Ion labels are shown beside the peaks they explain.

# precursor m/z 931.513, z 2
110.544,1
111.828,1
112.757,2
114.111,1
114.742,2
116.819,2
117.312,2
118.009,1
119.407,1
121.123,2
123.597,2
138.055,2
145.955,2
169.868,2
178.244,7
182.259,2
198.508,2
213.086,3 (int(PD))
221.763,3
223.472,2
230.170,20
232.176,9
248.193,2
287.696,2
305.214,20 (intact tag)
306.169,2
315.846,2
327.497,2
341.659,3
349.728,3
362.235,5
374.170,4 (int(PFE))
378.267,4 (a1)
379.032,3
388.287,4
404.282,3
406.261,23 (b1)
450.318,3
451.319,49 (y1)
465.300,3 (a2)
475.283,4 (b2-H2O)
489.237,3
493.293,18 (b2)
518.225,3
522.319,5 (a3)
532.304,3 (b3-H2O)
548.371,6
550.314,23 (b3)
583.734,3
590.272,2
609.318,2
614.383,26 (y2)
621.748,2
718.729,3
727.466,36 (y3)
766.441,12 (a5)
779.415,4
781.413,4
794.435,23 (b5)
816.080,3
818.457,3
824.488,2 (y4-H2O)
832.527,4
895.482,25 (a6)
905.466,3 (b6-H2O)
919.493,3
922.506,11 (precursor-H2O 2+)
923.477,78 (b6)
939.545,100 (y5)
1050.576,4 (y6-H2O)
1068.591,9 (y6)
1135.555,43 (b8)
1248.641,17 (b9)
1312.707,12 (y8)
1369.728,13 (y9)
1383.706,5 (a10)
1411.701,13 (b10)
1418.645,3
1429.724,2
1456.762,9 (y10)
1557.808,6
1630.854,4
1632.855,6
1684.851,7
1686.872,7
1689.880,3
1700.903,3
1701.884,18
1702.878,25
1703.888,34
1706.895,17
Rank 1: (+304.21)-TSGPFEPDLYK(+304.21)
Est. probability: 99%
Modified residues: a TMTpro tag on the N-terminus and a TMTpro tag on K11
Share of listed intensity explained: 68%
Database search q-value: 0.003
Protein match: Proliferation-associated protein 2G4 (PA2G4, Q9UQ80)
Observed mass: 1861.011 Da
Order not fixed by the main ion series: P4-F5, P7-D8

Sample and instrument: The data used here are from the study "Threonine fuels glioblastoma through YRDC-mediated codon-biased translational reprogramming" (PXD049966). The material is from Homo sapiens. The sample: strain: GSC456; material: glioblastoma stem cells; health: glioblastoma; fraction: 04. The peptides result from digestion with trypsin. The spectra come from Orbitrap Fusion Lumos, and fragmentation was by HCD.